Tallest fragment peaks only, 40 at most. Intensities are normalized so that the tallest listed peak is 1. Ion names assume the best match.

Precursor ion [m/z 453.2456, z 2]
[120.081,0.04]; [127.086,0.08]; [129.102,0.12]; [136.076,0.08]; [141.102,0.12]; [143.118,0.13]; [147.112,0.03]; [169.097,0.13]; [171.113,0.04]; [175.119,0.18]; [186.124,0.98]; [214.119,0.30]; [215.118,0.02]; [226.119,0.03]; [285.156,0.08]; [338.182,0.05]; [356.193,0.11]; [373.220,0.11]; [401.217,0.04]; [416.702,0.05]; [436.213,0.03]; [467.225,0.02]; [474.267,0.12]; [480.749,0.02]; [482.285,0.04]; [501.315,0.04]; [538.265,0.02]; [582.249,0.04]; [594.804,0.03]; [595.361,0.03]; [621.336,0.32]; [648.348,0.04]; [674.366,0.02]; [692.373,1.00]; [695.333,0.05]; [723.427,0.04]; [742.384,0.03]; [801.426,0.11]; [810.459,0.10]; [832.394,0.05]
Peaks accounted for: 175.12 -> y1+ +R, 373.22 -> y3+ +PT, 474.27 -> y4+ +T, 621.34 -> y5+ +F, 692.37 -> y6+ +A, 214.12 -> b2+ +NV, 285.16 -> b3+ +A, 356.19 -> y3-NH3+, 674.37 -> y6-H2O+, 186.12 -> a2+, 120.08 -> imm(F)
Rank 1: NVAFTPTR
How sure: 99%
Modified residues: none; Precursor mass error: -0.0 ppm; Cleavages seen: 5 of 7; Organism: Dicentrarchus labrax
Likely co-fragmented peptide: AVIDKHIDEYR, charge 3, m/z 453.57; its peaks: 171.11 -> b2+, 338.18 -> y2+, 467.23 -> y3+, 582.25 -> y4+, 695.33 -> y5+, 832.39 -> y6+

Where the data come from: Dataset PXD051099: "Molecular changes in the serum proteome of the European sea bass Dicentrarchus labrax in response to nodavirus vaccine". This sample is of Dicentrarchus labrax origin. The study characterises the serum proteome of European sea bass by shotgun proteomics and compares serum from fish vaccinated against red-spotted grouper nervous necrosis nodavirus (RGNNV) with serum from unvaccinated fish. The sample: material: blood serum. Cleavage enzyme: trypsin. These spectra were measured on Orbitrap Exploris 480.